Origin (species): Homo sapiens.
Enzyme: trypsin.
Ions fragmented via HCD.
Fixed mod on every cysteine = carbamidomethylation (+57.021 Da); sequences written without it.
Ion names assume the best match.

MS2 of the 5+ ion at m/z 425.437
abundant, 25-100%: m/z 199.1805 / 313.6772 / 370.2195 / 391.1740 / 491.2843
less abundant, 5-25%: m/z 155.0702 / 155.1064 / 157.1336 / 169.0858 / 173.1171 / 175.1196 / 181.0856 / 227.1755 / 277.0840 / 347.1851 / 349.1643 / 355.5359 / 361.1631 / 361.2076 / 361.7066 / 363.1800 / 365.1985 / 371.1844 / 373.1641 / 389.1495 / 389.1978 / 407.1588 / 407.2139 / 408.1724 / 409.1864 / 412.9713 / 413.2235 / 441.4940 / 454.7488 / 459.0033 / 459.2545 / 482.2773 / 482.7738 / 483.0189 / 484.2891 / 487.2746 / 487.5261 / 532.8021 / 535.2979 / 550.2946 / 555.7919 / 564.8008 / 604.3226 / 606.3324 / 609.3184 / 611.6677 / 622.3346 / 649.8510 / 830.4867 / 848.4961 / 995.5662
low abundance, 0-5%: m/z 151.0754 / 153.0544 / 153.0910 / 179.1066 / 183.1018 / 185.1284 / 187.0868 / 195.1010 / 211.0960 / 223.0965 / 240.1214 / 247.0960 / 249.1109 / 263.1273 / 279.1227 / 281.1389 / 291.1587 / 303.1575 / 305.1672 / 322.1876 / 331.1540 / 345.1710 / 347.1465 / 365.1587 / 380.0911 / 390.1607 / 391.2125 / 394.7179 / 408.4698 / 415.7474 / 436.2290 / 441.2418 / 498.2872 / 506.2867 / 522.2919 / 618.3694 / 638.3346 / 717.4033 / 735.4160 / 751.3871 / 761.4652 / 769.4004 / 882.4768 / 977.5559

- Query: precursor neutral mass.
  Result 2122.149 Da; calc: (m/z − 1.00728) × 5.

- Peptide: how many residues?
  Residue count: 18.

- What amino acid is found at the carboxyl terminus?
  Arginine (R).

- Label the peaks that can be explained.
  175.12 is y_1 +R, 313.68 is y_5++, 370.22 is y_6++ +L, 491.28 is y_8++ +EL, 564.80 is y_9++ +M[Oxidation], 638.33 is y_10++ +F, 609.32 is y_15+++, 227.18 is b_2 +LL, 761.47 is b_7, 848.50 is b_8 +S, 995.57 is b_9 +F, 498.29 is b_9++, 522.29 is y_4-NH3, 305.17 is y_5-NH3++, 361.71 is y_6-NH3++, 482.28 is y_8-H2O++, 482.77 is y_8-NH3++, 532.80 is y_9-CH4SO++, 555.79 is y_9-H2O++, 606.33 is y_10-CH4SO++, 830.49 is b_8-H2O, 415.75 is b_8-H2O++, 977.56 is b_9-H2O, 199.18 is a_2, 157.13 is LA-CO internal, 185.13 is LA internal, 277.08 is M[Oxidation]E internal, 322.19 is ALH internal, 436.23 is ALHN internal

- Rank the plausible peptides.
  #1 LLALHNVSFM[Oxidation]ELLSAHRR (confidence 99%)

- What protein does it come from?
  Protein PML (PML, P29590), residues 797 to 814.